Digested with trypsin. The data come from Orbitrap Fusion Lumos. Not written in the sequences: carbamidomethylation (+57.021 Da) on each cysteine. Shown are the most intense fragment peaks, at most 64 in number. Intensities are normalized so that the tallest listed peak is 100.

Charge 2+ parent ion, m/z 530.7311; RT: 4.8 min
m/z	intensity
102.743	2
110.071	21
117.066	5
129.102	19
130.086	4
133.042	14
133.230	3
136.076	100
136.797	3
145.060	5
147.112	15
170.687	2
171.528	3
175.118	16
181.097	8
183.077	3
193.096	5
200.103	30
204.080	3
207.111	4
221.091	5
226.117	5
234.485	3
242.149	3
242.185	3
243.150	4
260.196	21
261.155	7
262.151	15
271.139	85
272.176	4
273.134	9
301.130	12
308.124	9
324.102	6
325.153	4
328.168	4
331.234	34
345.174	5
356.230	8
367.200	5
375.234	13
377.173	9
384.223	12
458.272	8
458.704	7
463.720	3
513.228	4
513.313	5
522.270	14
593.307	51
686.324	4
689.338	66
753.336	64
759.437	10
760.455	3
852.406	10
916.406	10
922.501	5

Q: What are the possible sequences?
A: {"SGYCAM(+15.99)ISR": "99%"}

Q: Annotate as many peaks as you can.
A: 175.118 is y1, 262.151 is y2, 375.234 is y3, 522.270 is y4, 593.307 is y5, 753.336 is y6, 377.173 is y6^2, 916.406 is y7, 458.704 is y7^2, 145.060 is b2, 308.124 is b3, 458.272 is y4-64, 689.338 is y6-64, 345.174 is y6-64^2, 852.406 is y7-64, 117.066 is a2, 133.042 is imm(C(cam)), 136.076 is imm(Y)